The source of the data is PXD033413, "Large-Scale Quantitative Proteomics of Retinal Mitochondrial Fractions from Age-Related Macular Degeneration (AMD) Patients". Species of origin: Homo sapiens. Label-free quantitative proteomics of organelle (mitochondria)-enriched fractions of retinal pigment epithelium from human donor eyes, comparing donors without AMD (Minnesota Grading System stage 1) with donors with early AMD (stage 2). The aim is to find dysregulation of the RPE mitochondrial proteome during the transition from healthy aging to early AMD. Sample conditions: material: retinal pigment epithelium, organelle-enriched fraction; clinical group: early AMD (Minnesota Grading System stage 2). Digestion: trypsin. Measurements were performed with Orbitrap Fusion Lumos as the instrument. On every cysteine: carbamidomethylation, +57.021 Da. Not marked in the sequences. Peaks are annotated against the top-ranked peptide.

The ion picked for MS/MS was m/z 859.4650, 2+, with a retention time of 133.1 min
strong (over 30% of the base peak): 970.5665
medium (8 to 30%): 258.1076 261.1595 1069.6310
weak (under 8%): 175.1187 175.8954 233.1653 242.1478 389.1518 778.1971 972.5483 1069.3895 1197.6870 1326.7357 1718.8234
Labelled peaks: {"y1+": 175.1187, "a2+": 233.1653, "int(EQ)": 258.1076, "b2+": 261.1595, "y10+": 970.5665, "y11+": 1069.6310, "y12+": 1197.6870, "y13+": 1326.7357}
First choice: IFMEQVPGGSLSALLR
Confidence: very likely, 90%
PTMs: none
Molecular formula: C77H128N20O22S
Precursor error: -4.6 ppm
Intensity explained: 80%
Bonds covered: 6 of 15
Precursor neutral mass: 1716.915 Da
Stretches of unproven order: I1-F2, P7-L15